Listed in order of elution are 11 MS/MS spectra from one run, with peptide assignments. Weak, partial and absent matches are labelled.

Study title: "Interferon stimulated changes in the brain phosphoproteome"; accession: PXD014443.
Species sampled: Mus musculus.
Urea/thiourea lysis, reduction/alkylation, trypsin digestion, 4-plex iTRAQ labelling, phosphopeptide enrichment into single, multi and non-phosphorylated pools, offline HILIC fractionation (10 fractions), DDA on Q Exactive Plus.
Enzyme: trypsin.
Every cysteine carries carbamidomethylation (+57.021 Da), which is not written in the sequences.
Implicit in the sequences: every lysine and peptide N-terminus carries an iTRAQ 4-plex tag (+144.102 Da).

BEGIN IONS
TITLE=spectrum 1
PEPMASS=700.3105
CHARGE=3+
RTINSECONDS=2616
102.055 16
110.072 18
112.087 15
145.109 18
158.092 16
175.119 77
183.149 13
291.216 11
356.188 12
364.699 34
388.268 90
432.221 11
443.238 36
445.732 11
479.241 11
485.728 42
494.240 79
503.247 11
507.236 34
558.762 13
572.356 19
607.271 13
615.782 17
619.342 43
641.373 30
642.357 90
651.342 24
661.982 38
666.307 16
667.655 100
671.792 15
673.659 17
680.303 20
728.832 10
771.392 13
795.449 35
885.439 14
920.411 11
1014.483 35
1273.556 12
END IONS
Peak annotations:
| m/z | ion |
|---|---|
| 175.119 | y1 |
| 432.221 | y3 |
| 642.357 | y5 |
| 771.392 | y6 |
| 885.439 | y7 |
| 1014.483 | y8 |
| 1273.556 | y11 |
| 158.092 | y1-NH3 |
| 364.699 | b5-H3PO4²⁺ |
| 494.240 | b8-H3PO4²⁺ |
| 558.762 | b9-H3PO4²⁺ |
| 615.782 | b10-H3PO4²⁺ |
| 680.303 | b11-H3PO4²⁺ |
| 728.832 | b12-H3PO4²⁺ |
| 667.655 | precursor-H3PO4³⁺ |
| 102.055 | imm. E |
| 112.087 | imm. R-NH3 |
| 145.109 | whole tag |
Peptide: S[+79.9663]RSRDSGDENEPIQER
Posterior probability: 55%
Lower-ranked matches: SRS[+79.9663]RDSGDENEPIQER [30%]
The peaks do not settle the modification site.

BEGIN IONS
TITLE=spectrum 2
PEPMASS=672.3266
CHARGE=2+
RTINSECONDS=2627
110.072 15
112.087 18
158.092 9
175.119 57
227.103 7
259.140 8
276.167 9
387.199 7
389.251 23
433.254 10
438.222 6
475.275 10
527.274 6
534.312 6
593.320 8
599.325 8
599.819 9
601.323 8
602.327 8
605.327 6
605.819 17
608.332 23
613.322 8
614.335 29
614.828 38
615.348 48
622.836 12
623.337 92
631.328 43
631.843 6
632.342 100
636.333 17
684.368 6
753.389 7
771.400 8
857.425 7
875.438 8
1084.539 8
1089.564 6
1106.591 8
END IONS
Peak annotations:
| m/z | ion |
|---|---|
| 175.119 | y1 |
| 276.167 | y2 |
| 389.251 | y3 |
| 615.348 | y5 |
| 475.275 | b3 |
| 158.092 | y1-NH3 |
| 259.140 | y2-NH3 |
| 684.368 | y6-H3PO4 |
| 771.400 | y7-H3PO4 |
| 631.328 | b5-H3PO4 |
| 857.425 | b7-H3PO4 |
| 623.337 | precursor-H3PO4²⁺ |
| 227.103 | internal PE |
| 112.087 | imm. R-NH3 |
Peptide: SSRSS[+79.9663]PELTR
Posterior probability: 98%
Lower-ranked matches: nothing close

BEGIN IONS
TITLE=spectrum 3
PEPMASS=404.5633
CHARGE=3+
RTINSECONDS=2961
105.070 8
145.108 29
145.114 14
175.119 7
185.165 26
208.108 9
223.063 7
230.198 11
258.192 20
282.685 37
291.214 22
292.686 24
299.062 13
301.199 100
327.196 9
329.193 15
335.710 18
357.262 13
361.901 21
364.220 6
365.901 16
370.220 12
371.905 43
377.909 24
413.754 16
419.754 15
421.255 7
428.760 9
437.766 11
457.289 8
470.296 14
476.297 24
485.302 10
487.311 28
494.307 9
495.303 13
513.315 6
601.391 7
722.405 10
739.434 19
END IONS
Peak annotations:
| m/z | ion |
|---|---|
| 291.214 | y1 |
| 601.391 | y4 |
| 301.199 | y4²⁺ |
| 258.192 | b1 |
| 357.262 | b2 |
| 487.311 | y3-NH3 |
| 292.686 | y4-NH3²⁺ |
| 335.710 | y5-H3PO4²⁺ |
| 428.760 | y7-H3PO4²⁺ |
| 513.315 | b4-H3PO4 |
| 230.198 | a1 |
| 371.905 | precursor-H3PO4³⁺ |
| 145.108 | whole tag |
Peptide: IVSS[+79.9663]PGRK
Posterior probability: 95%
Lower-ranked matches: nothing close

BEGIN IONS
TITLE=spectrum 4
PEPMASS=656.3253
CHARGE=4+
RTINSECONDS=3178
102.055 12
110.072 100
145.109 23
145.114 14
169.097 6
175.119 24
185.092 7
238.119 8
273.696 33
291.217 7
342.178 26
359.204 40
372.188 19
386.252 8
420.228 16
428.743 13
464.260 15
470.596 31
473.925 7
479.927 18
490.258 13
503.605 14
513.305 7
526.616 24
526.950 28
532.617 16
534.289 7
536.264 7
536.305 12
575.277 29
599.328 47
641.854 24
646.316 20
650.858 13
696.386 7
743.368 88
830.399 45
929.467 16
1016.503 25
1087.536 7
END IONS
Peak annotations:
| m/z | ion |
|---|---|
| 175.119 | y1 |
| 359.204 | y3 |
| 575.277 | y5 |
| 646.316 | y6 |
| 743.368 | y7 |
| 372.188 | y7²⁺ |
| 830.399 | y8 |
| 929.467 | y9 |
| 1016.503 | y10 |
| 1087.536 | y11 |
| 386.252 | b3 |
| 536.264 | b14³⁺ |
| 342.178 | y3-NH3 |
| 599.328 | b6-H3PO4 |
| 696.386 | b7-H3PO4 |
| 513.305 | b9-H3PO4²⁺ |
| 650.858 | b12-H3PO4²⁺ |
| 169.097 | internal PA |
| 185.092 | internal SP |
| 102.055 | imm. E |
| 110.072 | imm. H |
| 145.109 | whole tag |
Peptide: VAASGS[+79.9663]PGKSSTHASVSPASEPSR
Posterior probability: 80%
Lower-ranked matches: VAAS[+79.9663]GSPGKSSTHASVSPASEPSR [15%]
The peaks do not settle the modification site.

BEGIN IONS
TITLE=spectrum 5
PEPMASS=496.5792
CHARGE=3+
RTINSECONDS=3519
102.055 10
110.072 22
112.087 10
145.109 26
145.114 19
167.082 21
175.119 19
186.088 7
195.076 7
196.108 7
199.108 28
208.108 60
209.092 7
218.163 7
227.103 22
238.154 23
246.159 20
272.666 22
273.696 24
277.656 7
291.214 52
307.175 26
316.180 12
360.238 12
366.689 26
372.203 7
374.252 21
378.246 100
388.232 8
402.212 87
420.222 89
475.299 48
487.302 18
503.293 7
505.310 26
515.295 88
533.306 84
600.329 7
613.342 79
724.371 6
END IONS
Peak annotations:
| m/z | ion |
|---|---|
| 291.214 | y1 |
| 378.246 | y2 |
| 475.299 | y3 |
| 238.154 | y3²⁺ |
| 246.159 | b1 |
| 420.222 | b3 |
| 533.306 | b4 |
| 360.238 | y2-H2O |
| 272.666 | y4-H3PO4²⁺ |
| 316.180 | y5-H3PO4²⁺ |
| 402.212 | b3-H2O |
| 515.295 | b4-H2O |
| 218.163 | a1 |
| 505.310 | a4 |
| 199.108 | internal PE-CO |
| 209.092 | internal PE-H2O |
| 227.103 | internal PE |
| 102.055 | imm. E |
| 145.109 | whole tag |
Peptide: TSSLPESS[+79.9663]PSK
Posterior probability: 90%
Lower-ranked matches: TSSLPES[+79.9663]SPSK [5%]
The peaks do not settle the modification site.

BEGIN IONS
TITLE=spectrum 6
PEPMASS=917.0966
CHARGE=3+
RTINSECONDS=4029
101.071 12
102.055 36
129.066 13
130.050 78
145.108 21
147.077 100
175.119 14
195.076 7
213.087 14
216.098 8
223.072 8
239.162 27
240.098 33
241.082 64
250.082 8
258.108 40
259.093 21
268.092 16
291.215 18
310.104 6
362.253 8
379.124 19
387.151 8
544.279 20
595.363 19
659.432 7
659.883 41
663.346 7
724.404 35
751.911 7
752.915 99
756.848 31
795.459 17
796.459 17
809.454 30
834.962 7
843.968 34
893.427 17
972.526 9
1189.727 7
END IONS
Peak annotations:
| m/z | ion |
|---|---|
| 147.077 | y1 |
| 659.432 | b3 |
| 595.363 | b6²⁺ |
| 659.883 | b7²⁺ |
| 724.404 | b8²⁺ |
| 752.915 | b9²⁺ |
| 809.454 | b10²⁺ |
| 129.066 | y1-H2O |
| 130.050 | y1-NH3 |
| 258.108 | y2-H2O |
| 259.093 | y2-NH3 |
| 387.151 | y3-H2O |
| 843.968 | b11-H3PO4²⁺ |
| 972.526 | b13-H3PO4²⁺ |
| 101.071 | imm. Q |
| 102.055 | imm. E |
| 145.108 | whole tag |
Peptide: KLEKEEEEGIS[+79.9663]QESSEEEQ
Posterior probability: 90%
Lower-ranked matches: KLEKEEEEGISQES[+79.9663]SEEEQ [5%]
The peaks do not settle the modification site.

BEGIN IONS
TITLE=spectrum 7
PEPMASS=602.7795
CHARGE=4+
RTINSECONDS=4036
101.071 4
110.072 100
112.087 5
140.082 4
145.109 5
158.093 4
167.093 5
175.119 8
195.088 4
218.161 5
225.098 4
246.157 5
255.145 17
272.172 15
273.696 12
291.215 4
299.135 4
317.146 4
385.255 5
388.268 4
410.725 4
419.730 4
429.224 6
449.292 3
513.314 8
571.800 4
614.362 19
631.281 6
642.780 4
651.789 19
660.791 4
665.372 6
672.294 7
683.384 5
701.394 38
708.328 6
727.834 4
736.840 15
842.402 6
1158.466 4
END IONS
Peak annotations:
| m/z | ion |
|---|---|
| 175.119 | y1 |
| 272.172 | y2 |
| 385.255 | y3 |
| 513.314 | y4 |
| 614.362 | y5 |
| 701.394 | y6 |
| 419.730 | y7²⁺ |
| 246.157 | b1 |
| 158.093 | y1-NH3 |
| 255.145 | y2-NH3 |
| 683.384 | y6-H2O |
| 410.725 | y7-H2O²⁺ |
| 429.224 | b3-H3PO4 |
| 631.281 | b5-H3PO4 |
| 651.789 | b11-H3PO4²⁺ |
| 708.328 | b12-H3PO4²⁺ |
| 736.840 | b13-H3PO4²⁺ |
| 218.161 | a1 |
| 167.093 | internal GH-CO |
| 195.088 | internal GH |
| 225.098 | internal HS |
| 299.135 | internal STQ-H2O |
| 317.146 | internal STQ |
| 101.071 | imm. Q |
| 110.072 | imm. H |
| 112.087 | imm. R-NH3 |
| 145.109 | whole tag |
Peptide: TNS[+79.9663]SDSERSPDLGHSTQIPR
Posterior probability: 50%
Lower-ranked matches: TNSSDSERS[+79.9663]PDLGHSTQIPR [25%]; TNSS[+79.9663]DSERSPDLGHSTQIPR [10%]; TNSSDS[+79.9663]ERSPDLGHSTQIPR [5%]
The peaks do not settle the modification site.

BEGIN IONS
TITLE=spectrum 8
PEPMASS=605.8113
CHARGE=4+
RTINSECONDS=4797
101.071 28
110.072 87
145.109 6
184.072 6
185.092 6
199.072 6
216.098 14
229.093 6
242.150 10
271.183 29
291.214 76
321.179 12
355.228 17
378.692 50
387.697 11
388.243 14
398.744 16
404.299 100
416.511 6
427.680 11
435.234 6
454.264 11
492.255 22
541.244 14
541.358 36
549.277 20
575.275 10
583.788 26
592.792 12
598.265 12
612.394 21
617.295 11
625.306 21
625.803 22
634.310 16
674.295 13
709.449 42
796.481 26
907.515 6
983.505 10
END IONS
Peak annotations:
| m/z | ion |
|---|---|
| 291.214 | y1 |
| 404.299 | y2 |
| 541.358 | y3 |
| 271.183 | y3²⁺ |
| 612.394 | y4 |
| 709.449 | y5 |
| 355.228 | y5²⁺ |
| 796.481 | y6 |
| 398.744 | y6²⁺ |
| 388.243 | b2 |
| 427.680 | b6²⁺ |
| 541.244 | b8²⁺ |
| 598.265 | b9²⁺ |
| 907.515 | y7-NH3 |
| 454.264 | y7-NH3²⁺ |
| 321.179 | b5-H3PO4²⁺ |
| 378.692 | b6-H3PO4²⁺ |
| 435.234 | b7-H3PO4²⁺ |
| 983.505 | b8-H3PO4 |
| 492.255 | b8-H3PO4²⁺ |
| 549.277 | b9-H3PO4²⁺ |
| 592.792 | b10-H3PO4²⁺ |
| 185.092 | internal PS |
| 216.098 | internal QS |
| 229.093 | internal NN |
| 242.150 | internal LQ |
| 101.071 | imm. Q |
| 110.072 | imm. H |
| 145.109 | whole tag |
Peptide: SRPSS[+79.9663]DLNNSTLQSPAHLK
Posterior probability: 65%
Lower-ranked matches: SRPS[+79.9663]SDLNNSTLQSPAHLK [30%]
The peaks do not settle the modification site.

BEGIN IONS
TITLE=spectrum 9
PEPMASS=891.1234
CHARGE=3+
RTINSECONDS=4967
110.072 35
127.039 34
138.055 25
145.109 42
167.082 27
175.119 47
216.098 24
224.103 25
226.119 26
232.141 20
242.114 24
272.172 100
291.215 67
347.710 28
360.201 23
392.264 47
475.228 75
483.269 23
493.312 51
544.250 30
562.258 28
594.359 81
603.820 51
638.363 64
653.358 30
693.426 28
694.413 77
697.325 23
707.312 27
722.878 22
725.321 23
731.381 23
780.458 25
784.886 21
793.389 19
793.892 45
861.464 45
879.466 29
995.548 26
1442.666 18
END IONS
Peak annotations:
| m/z | ion |
|---|---|
| 291.215 | y1 |
| 392.264 | y2 |
| 493.312 | y3 |
| 594.359 | y4 |
| 693.426 | y5 |
| 780.458 | y6 |
| 995.548 | y8 |
| 694.413 | b6-H3PO4 |
| 347.710 | b6-H3PO4²⁺ |
| 483.269 | b9-H3PO4²⁺ |
| 603.820 | b12-H3PO4²⁺ |
| 653.358 | b13-H3PO4²⁺ |
| 224.103 | internal PSG-H2O |
| 242.114 | internal PSG |
| 145.109 | whole tag |
Peptide: GRAPVS[+79.9663]PSSPSGVSSVNTSVTTTK
Posterior probability: 85%
Lower-ranked matches: nothing close

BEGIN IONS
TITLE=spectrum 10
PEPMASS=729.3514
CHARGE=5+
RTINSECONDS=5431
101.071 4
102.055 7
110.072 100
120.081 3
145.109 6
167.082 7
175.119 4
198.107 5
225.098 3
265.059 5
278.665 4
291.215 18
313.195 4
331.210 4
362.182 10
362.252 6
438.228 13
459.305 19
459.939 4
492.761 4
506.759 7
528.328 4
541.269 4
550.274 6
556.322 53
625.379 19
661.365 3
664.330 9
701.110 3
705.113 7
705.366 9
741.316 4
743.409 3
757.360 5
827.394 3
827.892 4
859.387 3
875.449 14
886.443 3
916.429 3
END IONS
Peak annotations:
| m/z | ion |
|---|---|
| 291.215 | y1 |
| 362.252 | y2 |
| 459.305 | y3 |
| 362.182 | y5²⁺ |
| 875.449 | b6 |
| 438.228 | b6²⁺ |
| 506.759 | b7²⁺ |
| 550.274 | b8²⁺ |
| 664.330 | b10²⁺ |
| 757.360 | b12²⁺ |
| 859.387 | b14²⁺ |
| 528.328 | y4-H3PO4 |
| 625.379 | y5-H3PO4 |
| 313.195 | y5-H3PO4²⁺ |
| 541.269 | b8-H2O²⁺ |
| 225.098 | internal HS |
| 265.059 | internal PS[+79.9663] |
| 102.055 | imm. E |
| 110.072 | imm. H |
| 120.081 | imm. F |
| 145.109 | whole tag |
Peptide: RPFTNDHSLDEGM[+15.9949]GLVHSNTATEHIPS[+79.9663]PAK
Posterior probability: 90%
Lower-ranked matches: nothing close

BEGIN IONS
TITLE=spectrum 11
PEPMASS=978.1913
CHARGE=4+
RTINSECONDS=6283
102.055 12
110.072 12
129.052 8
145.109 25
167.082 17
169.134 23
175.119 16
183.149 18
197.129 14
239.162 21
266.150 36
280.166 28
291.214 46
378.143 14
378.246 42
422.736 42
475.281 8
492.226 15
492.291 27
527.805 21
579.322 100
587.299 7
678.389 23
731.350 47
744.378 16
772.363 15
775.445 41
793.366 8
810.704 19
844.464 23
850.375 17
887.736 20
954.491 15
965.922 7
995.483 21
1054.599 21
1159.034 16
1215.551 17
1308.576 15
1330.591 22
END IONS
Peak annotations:
| m/z | ion |
|---|---|
| 291.214 | y1 |
| 378.246 | y2 |
| 492.291 | y3 |
| 579.322 | y4 |
| 678.389 | y5 |
| 775.445 | y6 |
| 492.226 | b3 |
| 844.464 | y7-H3PO4 |
| 422.736 | y7-H3PO4²⁺ |
| 1054.599 | y9-H3PO4 |
| 527.805 | y9-H3PO4²⁺ |
| 587.299 | b4-H2O |
| 731.350 | b6-H3PO4 |
| 1215.551 | b20-H3PO4²⁺ |
| 1330.591 | b22-H3PO4²⁺ |
| 169.134 | internal PV-CO |
| 197.129 | internal PV |
| 378.143 | internal PLS[+79.9663] |
| 102.055 | imm. E |
| 145.109 | whole tag |
Peptide: MESLGS[+79.9663]PRTEEDRENTQIDDTEPLS[+79.9663]PVSNSK
Posterior probability: 85%
Lower-ranked matches: nothing close